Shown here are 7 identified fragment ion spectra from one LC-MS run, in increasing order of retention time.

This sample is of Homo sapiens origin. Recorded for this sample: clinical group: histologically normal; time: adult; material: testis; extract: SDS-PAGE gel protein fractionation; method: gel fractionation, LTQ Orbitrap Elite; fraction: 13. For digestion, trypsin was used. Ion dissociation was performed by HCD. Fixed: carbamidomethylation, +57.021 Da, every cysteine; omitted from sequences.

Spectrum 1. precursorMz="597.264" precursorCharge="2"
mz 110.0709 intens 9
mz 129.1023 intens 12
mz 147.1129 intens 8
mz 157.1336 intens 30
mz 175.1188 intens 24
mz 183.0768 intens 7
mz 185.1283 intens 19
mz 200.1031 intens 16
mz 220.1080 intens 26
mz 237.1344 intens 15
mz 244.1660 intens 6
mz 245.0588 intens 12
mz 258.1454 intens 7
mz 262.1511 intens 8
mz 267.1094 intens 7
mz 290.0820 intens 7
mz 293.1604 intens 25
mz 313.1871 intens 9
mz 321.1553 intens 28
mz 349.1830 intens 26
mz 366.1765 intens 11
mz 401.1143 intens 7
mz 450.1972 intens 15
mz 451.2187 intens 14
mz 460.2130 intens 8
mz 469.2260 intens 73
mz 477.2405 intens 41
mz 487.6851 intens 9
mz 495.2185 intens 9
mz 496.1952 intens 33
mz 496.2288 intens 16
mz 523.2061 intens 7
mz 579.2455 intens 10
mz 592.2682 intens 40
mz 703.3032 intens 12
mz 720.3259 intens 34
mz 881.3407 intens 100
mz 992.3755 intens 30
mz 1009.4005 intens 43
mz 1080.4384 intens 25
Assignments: 175.1188 [y1] | 262.1511 [y2] | 349.1830 [y3] | 477.2405 [y4] | 592.2682 [y5] | 881.3407 [y7] | 1009.4005 [y8] | 1080.4384 [y9] | 185.1283 [b2] | 313.1871 [b3] | 460.2130 [y4-NH3] | 703.3032 [y6-H2O] | 992.3755 [y8-NH3] | 496.1952 [y8-H2O^2+] | 157.1336 [a2] | 200.1031 [internal AQ] | 290.0820 [internal CQ[Deamidated]]
Potential peptides:
- LAQCQ[Deamidated]DQSSR [99%]

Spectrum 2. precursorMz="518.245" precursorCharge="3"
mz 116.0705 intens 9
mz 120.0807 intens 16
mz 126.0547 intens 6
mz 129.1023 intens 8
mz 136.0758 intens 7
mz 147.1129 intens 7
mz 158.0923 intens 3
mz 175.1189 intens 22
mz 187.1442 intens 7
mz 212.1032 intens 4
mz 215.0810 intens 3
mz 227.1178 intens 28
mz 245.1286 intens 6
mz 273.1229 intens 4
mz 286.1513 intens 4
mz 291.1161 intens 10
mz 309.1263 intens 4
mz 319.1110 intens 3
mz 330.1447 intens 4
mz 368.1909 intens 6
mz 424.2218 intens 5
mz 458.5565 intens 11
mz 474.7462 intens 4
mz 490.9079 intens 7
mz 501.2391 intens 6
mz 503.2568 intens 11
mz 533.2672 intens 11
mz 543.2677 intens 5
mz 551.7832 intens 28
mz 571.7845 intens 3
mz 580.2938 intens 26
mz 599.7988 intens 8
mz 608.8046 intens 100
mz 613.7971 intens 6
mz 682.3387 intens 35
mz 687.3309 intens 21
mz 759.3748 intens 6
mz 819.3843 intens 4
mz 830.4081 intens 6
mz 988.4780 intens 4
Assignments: 175.1189 [y1] | 533.2672 [y5] | 424.2218 [y8^2+] | 474.7462 [y9^2+] | 503.2568 [y10^2+] | 551.7832 [y11^2+] | 580.2938 [y12^2+] | 608.8046 [y13^2+] | 682.3387 [y14^2+] | 158.0923 [y1-NH3] | 759.3748 [y7-NH3] | 830.4081 [y8-NH3] | 988.4780 [y10-NH3] | 543.2677 [y11-NH3^2+] | 571.7845 [y12-NH3^2+] | 599.7988 [y13-H2O^2+] | 273.1229 [b2-CH4SO] | 319.1110 [b2-H2O] | 330.1447 [b3-CH4SO] | 309.1263 [a2] | 212.1032 [internal GGP] | 120.0807 [Imm-F]
Potential peptides:
- [Acetyl]-M[Oxidation]FGGPGTASRPSSSR [99%]

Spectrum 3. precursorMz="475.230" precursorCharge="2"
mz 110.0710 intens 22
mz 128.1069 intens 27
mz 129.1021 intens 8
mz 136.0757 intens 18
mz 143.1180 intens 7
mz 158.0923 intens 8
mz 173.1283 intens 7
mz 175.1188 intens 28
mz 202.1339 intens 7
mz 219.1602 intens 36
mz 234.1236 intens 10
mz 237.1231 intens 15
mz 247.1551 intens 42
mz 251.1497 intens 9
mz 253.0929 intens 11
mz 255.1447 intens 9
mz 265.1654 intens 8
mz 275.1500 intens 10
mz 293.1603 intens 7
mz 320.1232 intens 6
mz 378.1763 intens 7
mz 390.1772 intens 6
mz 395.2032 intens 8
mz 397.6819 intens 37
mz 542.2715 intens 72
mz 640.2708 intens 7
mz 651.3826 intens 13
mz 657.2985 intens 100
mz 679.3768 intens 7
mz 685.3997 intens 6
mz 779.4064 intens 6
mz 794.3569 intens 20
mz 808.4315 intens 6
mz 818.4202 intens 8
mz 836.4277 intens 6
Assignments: 175.1188 [y1] | 395.2032 [y3] | 542.2715 [y4] | 657.2985 [y5] | 794.3569 [y6] | 397.6819 [y6^2+] | 293.1603 [b2] | 158.0923 [y1-NH3] | 378.1763 [y3-NH3] | 640.2708 [y5-NH3] | 275.1500 [b2-H2O] | 390.1772 [b3-H2O] | 128.1069 [a1] | 265.1654 [a2] | 253.0929 [internal HD] | 320.1232 [internal DFG] | 110.0710 [Imm-H] | 136.0757 [Imm-Y]
Potential peptides:
- [Acetyl]-LHDFGYR [99%]

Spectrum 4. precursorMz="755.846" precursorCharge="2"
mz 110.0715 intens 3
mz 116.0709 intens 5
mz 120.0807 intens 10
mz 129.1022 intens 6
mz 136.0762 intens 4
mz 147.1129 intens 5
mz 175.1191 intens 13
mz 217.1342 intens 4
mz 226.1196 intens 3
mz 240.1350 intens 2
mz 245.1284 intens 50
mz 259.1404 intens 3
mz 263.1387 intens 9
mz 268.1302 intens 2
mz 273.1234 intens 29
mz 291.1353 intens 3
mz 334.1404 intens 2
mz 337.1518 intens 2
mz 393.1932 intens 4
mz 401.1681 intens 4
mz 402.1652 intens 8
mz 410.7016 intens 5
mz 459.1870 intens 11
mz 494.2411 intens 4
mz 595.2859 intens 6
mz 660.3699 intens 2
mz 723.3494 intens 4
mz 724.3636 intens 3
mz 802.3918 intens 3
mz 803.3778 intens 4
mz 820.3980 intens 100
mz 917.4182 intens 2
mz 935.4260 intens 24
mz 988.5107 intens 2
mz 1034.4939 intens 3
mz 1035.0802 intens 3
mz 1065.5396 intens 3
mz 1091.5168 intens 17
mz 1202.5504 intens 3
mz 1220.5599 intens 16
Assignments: 175.1191 [y1] | 393.1932 [y3] | 494.2411 [y4] | 595.2859 [y5] | 723.3494 [y6] | 820.3980 [y7] | 410.7016 [y7^2+] | 935.4260 [y8] | 1034.4939 [y9] | 1091.5168 [y10] | 1220.5599 [y11] | 291.1353 [b2] | 802.3918 [y7-H2O] | 803.3778 [y7-NH3] | 917.4182 [y8-H2O] | 1202.5504 [y11-H2O] | 273.1234 [b2-H2O] | 402.1652 [b3-H2O] | 459.1870 [b4-H2O] | 116.0709 [a1] | 263.1387 [a2] | 226.1196 [internal PQ] | 334.1404 [internal FEG] | 401.1681 [internal EGVD] | 120.0807 [Imm-F]
Potential peptides:
- [Acetyl]-TFEGVDPQTTSMR [99%]

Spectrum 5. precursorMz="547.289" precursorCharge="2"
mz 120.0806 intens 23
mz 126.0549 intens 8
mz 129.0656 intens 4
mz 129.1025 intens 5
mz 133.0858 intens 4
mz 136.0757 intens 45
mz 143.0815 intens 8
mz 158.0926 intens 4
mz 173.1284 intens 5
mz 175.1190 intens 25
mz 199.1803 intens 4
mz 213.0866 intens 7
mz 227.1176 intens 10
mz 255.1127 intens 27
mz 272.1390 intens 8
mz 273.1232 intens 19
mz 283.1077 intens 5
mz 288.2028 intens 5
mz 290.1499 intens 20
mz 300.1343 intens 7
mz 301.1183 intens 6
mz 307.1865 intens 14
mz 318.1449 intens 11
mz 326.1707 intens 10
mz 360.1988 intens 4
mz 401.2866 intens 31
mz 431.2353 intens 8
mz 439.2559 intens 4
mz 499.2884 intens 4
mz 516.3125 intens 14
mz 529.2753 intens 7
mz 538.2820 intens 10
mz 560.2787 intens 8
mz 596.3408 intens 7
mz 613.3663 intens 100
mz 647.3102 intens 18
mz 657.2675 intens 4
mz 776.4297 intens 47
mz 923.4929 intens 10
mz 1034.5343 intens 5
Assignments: 175.1190 [y1] | 288.2028 [y2] | 401.2866 [y3] | 516.3125 [y4] | 613.3663 [y5] | 307.1865 [y5^2+] | 776.4297 [y6] | 923.4929 [y7] | 318.1449 [b2] | 158.0926 [y1-NH3] | 499.2884 [y4-NH3] | 596.3408 [y5-NH3] | 300.1343 [b2-H2O] | 301.1183 [b2-NH3] | 143.0815 [a1] | 290.1499 [a2] | 538.2820 [prec-H2O^2+] | 213.0866 [internal PD] | 326.1707 [internal PDL] | 439.2559 [internal PDLI] | 120.0806 [Imm-F] | 136.0757 [Imm-Y]
Potential peptides:
- [Acetyl]-QFYPDLIR [99%]

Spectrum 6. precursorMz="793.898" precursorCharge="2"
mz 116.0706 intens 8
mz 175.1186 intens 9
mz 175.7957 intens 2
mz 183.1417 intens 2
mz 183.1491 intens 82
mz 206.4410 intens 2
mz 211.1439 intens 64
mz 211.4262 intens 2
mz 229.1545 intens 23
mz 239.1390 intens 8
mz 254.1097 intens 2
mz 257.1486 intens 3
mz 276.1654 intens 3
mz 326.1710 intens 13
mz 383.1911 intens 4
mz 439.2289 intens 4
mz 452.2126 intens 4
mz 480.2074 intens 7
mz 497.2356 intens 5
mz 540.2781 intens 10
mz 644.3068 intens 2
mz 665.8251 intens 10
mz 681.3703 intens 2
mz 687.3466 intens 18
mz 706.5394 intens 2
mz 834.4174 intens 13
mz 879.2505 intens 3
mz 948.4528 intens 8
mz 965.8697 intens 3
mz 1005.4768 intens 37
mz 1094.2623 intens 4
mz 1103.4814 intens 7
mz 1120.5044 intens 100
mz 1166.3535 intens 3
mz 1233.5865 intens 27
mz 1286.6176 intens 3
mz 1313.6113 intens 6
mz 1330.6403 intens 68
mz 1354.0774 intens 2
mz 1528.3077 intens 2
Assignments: 175.1186 [y1] | 276.1654 [y2] | 439.2289 [y3] | 540.2781 [y4] | 687.3466 [y5] | 834.4174 [y6] | 948.4528 [y7] | 1005.4768 [y8] | 1120.5044 [y9] | 1233.5865 [y10] | 1330.6403 [y11] | 665.8251 [y11^2+] | 257.1486 [b2] | 1103.4814 [y9-NH3] | 1313.6113 [y11-NH3] | 239.1390 [b2-H2O] | 116.0706 [a1] | 229.1545 [a2] | 183.1491 [internal IP-CO] | 211.1439 [internal IP] | 326.1710 [internal PID] | 383.1911 [internal PIDG] | 497.2356 [internal PIDGN] | 644.3068 [internal PIDGNF]
Potential peptides:
- [Acetyl]-TIPIDGNFFTYTR [99%]

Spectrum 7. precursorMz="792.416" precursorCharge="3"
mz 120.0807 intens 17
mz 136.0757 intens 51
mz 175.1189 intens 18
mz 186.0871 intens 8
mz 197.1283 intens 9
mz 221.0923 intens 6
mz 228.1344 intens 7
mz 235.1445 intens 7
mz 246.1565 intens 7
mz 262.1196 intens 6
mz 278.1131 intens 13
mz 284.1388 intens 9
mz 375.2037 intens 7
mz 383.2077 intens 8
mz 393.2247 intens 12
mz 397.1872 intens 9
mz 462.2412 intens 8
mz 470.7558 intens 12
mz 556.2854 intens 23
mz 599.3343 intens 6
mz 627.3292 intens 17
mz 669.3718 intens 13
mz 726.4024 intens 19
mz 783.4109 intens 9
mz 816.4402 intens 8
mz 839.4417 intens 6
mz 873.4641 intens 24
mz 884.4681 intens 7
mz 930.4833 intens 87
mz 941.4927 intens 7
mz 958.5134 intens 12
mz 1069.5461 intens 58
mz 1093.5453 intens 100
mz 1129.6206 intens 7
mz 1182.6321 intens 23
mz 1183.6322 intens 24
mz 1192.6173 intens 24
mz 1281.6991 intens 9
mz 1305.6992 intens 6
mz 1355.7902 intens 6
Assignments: 175.1189 [y1] | 246.1565 [y2] | 393.2247 [y3] | 556.2854 [y4] | 669.3718 [y5] | 816.4402 [y6] | 873.4641 [y7] | 930.4833 [y8] | 1093.5453 [y9] | 1192.6173 [y10] | 1305.6992 [y11] | 197.1283 [b2] | 627.3292 [b5] | 726.4024 [b6] | 884.4681 [b8] | 941.4927 [b9] | 1069.5461 [b10] | 1182.6321 [b11] | 1281.6991 [b12] | 599.3343 [a5] | 186.0871 [internal GQ] | 221.0923 [internal YG] | 262.1196 [internal GGF] | 278.1131 [internal YGG] | 284.1388 [internal PW] | 375.2037 [internal GGFL] | 383.2077 [internal PWV] | 120.0807 [Imm-F] | 136.0757 [Imm-Y] | 1183.6322 [b11 M+1]
Potential peptides:
- VPFPWVGTGQLVYGGFLYFAR selected as M+1 [90%]